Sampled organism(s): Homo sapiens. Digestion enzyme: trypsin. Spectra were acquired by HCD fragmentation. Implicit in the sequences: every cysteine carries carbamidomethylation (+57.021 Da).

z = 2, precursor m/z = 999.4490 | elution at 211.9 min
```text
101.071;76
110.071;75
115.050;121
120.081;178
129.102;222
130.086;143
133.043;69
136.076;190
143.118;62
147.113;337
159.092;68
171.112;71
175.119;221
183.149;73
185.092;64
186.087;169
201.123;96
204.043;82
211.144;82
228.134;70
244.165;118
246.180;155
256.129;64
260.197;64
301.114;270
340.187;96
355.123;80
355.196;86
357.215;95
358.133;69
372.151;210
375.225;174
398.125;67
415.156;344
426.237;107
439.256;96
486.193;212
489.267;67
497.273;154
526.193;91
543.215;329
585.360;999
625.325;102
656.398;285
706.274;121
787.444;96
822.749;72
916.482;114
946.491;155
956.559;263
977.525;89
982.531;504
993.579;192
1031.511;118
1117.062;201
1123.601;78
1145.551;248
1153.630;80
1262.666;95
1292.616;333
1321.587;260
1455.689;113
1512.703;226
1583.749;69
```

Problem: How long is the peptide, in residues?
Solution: Length: 18 residues.

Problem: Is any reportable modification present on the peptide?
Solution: Yes, list carbamylation on the N-terminus.

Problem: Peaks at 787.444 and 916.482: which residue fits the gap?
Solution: A difference of 129.038 is observed; it matches glutamate (E), residue mass 129.043.

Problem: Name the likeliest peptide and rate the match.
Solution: (+43.01)-AANDAGYFNDEMAPIEVK (98%)

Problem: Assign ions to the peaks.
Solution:
ion	m/z
y1	147.113
y2	246.180
y3	375.225
y5	585.360
y6	656.398
y7	787.444
y8	916.482
y9	1031.511
y10	1145.551
y11	1292.616
y12	1455.689
y13	1512.703
y14	1583.749
b1	115.050
b2	186.087
b4	415.156
b5	486.193
b6	543.215
b7	706.274
y1-H2O	129.102
y1-NH3	130.086
y3-H2O	357.215
b4-NH3	398.125
b6-NH3	526.193
internal-PI-CO	183.149
internal-PI	211.144
internal-AND	301.114
internal-PIE	340.187
internal-NDAG	358.133
internal-ANDA	372.151
internal-PIEV	439.256
imm. F	120.081
imm. Y	136.076

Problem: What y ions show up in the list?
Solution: y1, y2, y3, y5, y6, y7, y8, y9, y10, y11, y12, y13 and y14.